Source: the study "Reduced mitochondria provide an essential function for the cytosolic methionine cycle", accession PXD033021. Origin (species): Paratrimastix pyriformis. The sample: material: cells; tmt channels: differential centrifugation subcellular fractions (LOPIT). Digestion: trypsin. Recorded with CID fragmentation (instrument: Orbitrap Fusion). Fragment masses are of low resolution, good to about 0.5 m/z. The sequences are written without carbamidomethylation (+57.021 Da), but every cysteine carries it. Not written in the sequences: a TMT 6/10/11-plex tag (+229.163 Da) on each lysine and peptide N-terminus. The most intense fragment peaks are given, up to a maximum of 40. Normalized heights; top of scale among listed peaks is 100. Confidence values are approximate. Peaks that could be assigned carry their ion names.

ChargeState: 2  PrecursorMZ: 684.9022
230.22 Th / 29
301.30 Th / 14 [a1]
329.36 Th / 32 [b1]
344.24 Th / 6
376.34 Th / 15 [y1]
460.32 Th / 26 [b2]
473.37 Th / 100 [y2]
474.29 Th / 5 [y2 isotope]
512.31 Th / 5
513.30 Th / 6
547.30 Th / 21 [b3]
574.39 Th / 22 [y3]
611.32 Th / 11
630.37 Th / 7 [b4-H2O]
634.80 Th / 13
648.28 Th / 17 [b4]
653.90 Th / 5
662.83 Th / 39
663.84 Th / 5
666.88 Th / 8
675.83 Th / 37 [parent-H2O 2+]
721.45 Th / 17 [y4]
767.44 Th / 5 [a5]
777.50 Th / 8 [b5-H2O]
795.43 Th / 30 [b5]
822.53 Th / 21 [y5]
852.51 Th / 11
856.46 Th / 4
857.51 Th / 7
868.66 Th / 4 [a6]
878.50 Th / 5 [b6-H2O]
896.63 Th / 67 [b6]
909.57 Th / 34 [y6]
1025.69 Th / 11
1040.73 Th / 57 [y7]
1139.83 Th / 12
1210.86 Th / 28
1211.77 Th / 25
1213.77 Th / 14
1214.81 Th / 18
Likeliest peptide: VMSTFTPK
Confidence: 0.99
Mods: only the fixed ones; Precursor error: +0.7 ppm; Intensity explained: 68%; Bonds covered: 7 of 7; Taxon: Paratrimastix pyriformis; Termini: one end was not made by the enzyme